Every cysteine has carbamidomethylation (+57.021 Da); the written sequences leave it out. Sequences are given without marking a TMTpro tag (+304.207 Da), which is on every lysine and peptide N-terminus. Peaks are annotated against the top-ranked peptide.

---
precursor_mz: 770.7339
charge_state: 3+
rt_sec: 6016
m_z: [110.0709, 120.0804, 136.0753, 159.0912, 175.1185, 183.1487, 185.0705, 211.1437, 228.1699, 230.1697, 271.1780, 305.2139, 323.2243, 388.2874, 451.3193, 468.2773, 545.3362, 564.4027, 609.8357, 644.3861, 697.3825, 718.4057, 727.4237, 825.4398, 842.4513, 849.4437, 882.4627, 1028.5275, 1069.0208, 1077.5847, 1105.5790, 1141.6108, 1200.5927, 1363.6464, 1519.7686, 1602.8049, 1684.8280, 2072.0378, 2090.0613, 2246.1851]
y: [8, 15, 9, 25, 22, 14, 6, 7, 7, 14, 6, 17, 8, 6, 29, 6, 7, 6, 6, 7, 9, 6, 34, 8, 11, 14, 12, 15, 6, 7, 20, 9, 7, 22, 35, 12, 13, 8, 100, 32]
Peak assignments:
175.1185  y1
644.3861  y5
1105.5790  b7
609.8357  b8^2
1519.7686  b10
271.1780  y2-NH3
727.4237  y6-CH4SO
842.4513  y7-CH4SO
1028.5275  y8-CH4SO
1141.6108  y9-CH4SO
1684.8280  y14-CH4SO
545.3362  b2-NH3
1602.8049  b11-CH4SO
1077.5847  a7
159.0912  immonium W
305.2139  tag ion
Possible sequences:
- TRPTESELWDM(+15.99)WAVIR (prob. 0.90)
Formula: C97[13C]7H161N25[15N]2O30S
Theoretical neutral mass: 2309.1799 Da
Precursor error: -0.0 ppm
Share of listed intensity explained: 41%
Backbone bonds with an ion: 5 of 15
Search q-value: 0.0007
Taxon: Mus musculus
Cleavage: one end was not made by the enzyme
Residues whose order the peaks leave open: T1-E7, W9-D10, W12-I15

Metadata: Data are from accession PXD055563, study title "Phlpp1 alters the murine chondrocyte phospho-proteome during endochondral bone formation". This sample is of Mus musculus origin. Recorded for this sample: material: chondrocytes; extract: total protein (unenriched); fraction: 04. Cleavage enzyme: trypsin. Acquisition instrument: Orbitrap Fusion Lumos.